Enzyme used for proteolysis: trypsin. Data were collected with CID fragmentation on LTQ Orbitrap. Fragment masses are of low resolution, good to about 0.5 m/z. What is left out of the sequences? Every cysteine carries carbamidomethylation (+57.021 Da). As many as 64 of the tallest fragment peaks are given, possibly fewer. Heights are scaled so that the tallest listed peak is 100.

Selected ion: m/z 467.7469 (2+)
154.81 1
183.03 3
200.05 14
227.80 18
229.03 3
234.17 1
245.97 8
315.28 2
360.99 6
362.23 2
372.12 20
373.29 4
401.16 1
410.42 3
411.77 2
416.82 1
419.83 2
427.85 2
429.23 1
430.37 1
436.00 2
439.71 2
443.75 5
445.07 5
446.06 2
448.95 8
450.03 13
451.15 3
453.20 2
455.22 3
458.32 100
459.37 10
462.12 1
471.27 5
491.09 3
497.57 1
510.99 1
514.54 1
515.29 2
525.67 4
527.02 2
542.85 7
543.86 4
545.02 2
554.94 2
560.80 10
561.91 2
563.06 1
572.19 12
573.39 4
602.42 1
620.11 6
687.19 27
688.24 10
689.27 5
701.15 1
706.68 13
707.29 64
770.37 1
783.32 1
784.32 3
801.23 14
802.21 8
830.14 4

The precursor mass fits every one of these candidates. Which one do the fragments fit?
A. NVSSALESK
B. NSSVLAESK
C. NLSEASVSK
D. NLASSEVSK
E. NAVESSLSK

Pick C, NLSEASVSK.

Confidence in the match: 99%
What each peak is: 200.05 a2, 227.80 b2, 245.97 y5^2, 458.32 prec-H2O^2, 491.09 y5, 620.11 y6, 707.29 y7